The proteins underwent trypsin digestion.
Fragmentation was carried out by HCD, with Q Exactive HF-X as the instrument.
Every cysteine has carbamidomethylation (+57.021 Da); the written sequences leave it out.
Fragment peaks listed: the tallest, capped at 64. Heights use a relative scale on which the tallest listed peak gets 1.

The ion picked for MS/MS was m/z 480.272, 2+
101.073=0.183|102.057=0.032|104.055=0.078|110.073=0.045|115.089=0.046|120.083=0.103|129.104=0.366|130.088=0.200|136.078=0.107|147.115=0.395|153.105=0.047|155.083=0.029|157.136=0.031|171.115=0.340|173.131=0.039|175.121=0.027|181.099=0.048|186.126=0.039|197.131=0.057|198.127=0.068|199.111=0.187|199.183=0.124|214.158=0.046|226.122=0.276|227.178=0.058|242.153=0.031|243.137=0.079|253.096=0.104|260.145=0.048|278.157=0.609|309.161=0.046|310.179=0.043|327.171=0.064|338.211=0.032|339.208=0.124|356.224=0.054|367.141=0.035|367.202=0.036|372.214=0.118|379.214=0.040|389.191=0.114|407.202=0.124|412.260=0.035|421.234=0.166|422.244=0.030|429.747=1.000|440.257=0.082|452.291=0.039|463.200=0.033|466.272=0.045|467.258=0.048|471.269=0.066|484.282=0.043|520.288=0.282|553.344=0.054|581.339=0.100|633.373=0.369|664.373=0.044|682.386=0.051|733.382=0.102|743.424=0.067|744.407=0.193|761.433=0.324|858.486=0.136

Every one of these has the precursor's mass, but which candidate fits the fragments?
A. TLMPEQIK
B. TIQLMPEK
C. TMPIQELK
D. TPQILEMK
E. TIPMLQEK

D, which is TPQILEMK. Matches (b and y ions) = 3 for A, 3 for B, 3 for C, 13 for D and 3 for E.

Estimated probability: 99%
Peak assignments: immonium Q (101.073), immonium E (102.057), immonium M (104.055), y1-H2O (129.104), y1-NH3 (130.088), y1 (147.115), a2 (171.115), b2-H2O (181.099), internal PQ-CO (198.127), b2 (199.111), internal IL-CO (199.183), internal QI-CO (214.158), internal PQ (226.122), internal IL (227.178), internal QI (242.153), internal LE (243.137), y2-H2O (260.145), y2 (278.157), b3-H2O (309.161), b3 (327.171), internal ILE-H2O (338.211), internal PQI (339.208), internal ILE (356.224), y6-H2O^2+ (372.214), y3-H2O (389.191), y3 (407.202), a4 (412.260), y7-NH3^2+ (421.234), b4-H2O (422.244), y7^2+ (429.747), b4 (440.257), internal PQIL (452.291), precursor-H2O^2+ (471.269), internal QILE (484.282), y4 (520.288), b5 (553.344), internal PQILE (581.339), y5 (633.373), b6-H2O (664.373), b6 (682.386), y6-H2O (743.424), y6-NH3 (744.407), y6 (761.433), y7 (858.486)